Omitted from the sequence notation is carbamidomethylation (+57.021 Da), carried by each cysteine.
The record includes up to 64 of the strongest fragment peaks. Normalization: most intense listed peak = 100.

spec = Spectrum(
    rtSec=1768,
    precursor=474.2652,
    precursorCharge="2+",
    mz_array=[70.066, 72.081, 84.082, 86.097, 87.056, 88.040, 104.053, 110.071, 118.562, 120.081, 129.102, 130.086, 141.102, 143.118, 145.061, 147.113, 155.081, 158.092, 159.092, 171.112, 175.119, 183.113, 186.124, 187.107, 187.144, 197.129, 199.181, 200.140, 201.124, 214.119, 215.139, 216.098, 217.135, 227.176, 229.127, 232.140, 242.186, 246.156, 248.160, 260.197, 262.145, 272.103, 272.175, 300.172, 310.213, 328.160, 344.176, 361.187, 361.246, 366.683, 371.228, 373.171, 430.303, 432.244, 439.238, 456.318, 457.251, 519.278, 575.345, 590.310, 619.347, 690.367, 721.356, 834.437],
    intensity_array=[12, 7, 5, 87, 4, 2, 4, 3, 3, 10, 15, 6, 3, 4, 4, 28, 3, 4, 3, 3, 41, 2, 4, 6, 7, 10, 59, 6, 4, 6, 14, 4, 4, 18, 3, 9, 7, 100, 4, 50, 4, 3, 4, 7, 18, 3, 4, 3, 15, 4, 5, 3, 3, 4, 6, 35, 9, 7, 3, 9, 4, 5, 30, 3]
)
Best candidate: LIMASGLDK
Probability correct: 99%
Monoisotopic mass: 946.5158 Da; Explained intensity: 38%; Backbone bonds with an ion: 7 of 8; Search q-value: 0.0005; Organism: Psylliodes chrysocephalus; Precursor neutral mass: 946.516 Da; Cleavage: one end was not made by the enzyme; Order not fixed by the main ion series: G6-L7
Fragment ions:
K-NH3 immonium	84.082
L/I immonium	86.097
D immonium	88.040
M immonium	104.053
y1-H2O	129.102
y1-NH3	130.086
y1	147.113
a2	199.181
internal ASG	216.098
b2	227.176
y2	262.145
y7^2	361.187
internal SGLD	373.171
y4	432.244
y5	519.278
y6	590.310
y7	721.356
y8	834.437

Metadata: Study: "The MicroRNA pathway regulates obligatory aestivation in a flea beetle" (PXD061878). Sample organism: Psylliodes chrysocephalus. Whole bodies of four females pooled, urea/thiourea extraction, chloroform/methanol precipitation, trypsin digestion in RapiGest, C18 StageTip cleanup; nano-LC reversed phase on Q Exactive HF, data-dependent top-10 HCD, label-free quantification in MaxQuant. Protease used: trypsin. The experiment used HCD for fragmentation.